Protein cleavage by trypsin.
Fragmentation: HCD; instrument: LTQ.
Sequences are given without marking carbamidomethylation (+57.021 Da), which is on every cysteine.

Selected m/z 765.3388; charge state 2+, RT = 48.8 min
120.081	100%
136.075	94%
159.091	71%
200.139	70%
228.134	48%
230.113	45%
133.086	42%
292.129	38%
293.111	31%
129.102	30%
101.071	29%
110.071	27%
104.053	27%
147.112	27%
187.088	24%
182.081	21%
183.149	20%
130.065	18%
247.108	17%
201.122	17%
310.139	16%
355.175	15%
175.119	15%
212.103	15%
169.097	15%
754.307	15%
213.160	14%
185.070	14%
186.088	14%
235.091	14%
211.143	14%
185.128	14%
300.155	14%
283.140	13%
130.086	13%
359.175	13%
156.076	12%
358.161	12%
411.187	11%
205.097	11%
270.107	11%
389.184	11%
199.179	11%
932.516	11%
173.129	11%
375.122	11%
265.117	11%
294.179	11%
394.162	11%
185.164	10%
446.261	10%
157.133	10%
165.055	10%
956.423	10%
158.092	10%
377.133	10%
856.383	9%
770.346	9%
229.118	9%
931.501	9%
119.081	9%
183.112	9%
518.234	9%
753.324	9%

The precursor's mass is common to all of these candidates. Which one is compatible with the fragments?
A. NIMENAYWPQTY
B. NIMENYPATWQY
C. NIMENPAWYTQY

Answer: C, NIMENPAWYTQY. Counting the matched b and y ions gives 4 for A, 4 for B and 7 for C.

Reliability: confident
Ion assignments: 182.081 = y1, 310.139 = y2, 411.187 = y3, 228.134 = b2, 359.175 = b3, 770.346 = b7, 956.423 = b8, 292.129 = y2-H2O, 293.111 = y2-NH3, 394.162 = y3-NH3, 753.324 = b7-NH3, 200.139 = a2, 283.140 = int NPA, 355.175 = int PAW, 101.071 = Imm-Q, 104.053 = Imm-M, 136.075 = Imm-Y, 159.091 = Imm-W